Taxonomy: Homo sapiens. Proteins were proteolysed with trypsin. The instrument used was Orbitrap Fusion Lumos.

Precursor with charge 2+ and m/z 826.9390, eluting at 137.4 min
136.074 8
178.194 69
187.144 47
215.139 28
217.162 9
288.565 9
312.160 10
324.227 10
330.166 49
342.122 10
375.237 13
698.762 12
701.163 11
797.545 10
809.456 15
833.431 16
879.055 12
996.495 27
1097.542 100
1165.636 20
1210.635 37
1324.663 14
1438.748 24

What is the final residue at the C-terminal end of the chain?
R, arginine.

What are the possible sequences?
TLDLLTYTDLESLR (almost certain)

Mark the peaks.
136.07 = immonium Y; 187.14 = a2; 215.14 = b2; 312.16 = b3-H2O; 330.17 = b3; 375.24 = y3; 833.43 = y7; 996.50 = y8; 1097.54 = y9; 1210.64 = y10; 1438.75 = y12